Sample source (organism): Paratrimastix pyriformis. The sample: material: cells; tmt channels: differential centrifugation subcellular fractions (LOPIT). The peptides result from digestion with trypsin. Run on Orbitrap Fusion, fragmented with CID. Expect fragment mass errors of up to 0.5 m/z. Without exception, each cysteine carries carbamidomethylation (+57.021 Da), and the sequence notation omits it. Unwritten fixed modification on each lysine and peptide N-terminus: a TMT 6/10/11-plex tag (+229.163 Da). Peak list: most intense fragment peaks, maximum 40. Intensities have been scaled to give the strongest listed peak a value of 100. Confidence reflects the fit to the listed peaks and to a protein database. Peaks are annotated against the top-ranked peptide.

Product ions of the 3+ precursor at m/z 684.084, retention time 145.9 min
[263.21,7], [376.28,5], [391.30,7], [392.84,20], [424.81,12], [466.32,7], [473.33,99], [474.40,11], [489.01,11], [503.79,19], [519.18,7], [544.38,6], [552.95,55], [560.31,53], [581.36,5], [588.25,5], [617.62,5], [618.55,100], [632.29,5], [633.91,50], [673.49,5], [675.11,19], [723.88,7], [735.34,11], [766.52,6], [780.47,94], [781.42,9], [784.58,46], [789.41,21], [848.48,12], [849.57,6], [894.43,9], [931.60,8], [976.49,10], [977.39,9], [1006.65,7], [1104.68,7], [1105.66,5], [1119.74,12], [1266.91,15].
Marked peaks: 376.28 -> y1, 392.84 -> y5 2+, 466.32 -> y6 2+, 473.33 -> y2, 474.40 -> y2 isotope, 503.79 -> b7 2+, 560.31 -> b8 2+, 633.91 -> b9 2+, 673.49 -> b10-H2O 2+, 723.88 -> b11-H2O 2+, 766.52 -> y5-H2O, 780.47 -> b12-H2O 2+, 784.58 -> y5, 789.41 -> b12 2+, 931.60 -> y6, 1006.65 -> b7, 1119.74 -> b8, 1266.91 -> b9
First choice: ALQTSYIIFPTLPK 90%
Molecular formula: C93[13C]8H162N18[15N]2O24
Backbone bonds with an ion: 5 of 13
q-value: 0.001
Protein: Histidine phosphatase superfamily (PAPYR_8515, A0ABQ8UAJ8)
Neutral mass: 2049.230 Da
Residues whose order the peaks leave open: A1-I7, P10-L12